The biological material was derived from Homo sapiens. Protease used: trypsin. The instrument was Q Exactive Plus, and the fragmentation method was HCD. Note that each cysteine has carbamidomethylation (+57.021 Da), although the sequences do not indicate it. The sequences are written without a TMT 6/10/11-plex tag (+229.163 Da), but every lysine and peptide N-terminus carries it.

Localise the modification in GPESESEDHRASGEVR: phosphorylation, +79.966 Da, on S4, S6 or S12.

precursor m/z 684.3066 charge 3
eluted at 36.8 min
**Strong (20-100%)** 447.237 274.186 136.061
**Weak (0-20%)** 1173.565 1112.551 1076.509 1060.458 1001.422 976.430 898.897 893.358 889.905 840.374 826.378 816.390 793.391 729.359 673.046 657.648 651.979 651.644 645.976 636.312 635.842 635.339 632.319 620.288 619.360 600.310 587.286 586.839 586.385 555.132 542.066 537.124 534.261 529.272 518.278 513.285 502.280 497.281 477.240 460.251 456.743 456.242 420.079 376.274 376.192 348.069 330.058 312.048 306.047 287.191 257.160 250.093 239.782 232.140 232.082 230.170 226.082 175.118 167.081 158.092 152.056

Judged by b6+ at 816.390 and b8+ at 1060.458, the fit is to S12 and not to S6. Placement on S12 fits b5+ at 729.359, b6+ at 816.390 and b8+ at 1060.458; placement on S4 does not. The site is S12, that is, GPESESEDHRAS(+79.97)GEVR.

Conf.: confident, 99%
Fragment ions:
- y1-NH3+, 158.092
- y1+, 175.118
- whole tag, 230.170
- y2-NH3+, 257.160
- y2+, 274.186
- b1+, 287.191
- y8-H3PO4++, 447.237
- y4+, 460.251
- b3+, 513.285
- y5-H3PO4+, 529.272
- precursor-H3PO4+++, 651.644
- precursor-H3PO4+++ 13C, 651.979
- b5+, 729.359
- b6+, 816.390
- b14-H3PO4++, 840.374
- b15-H3PO4++, 889.905
- b8+, 1060.458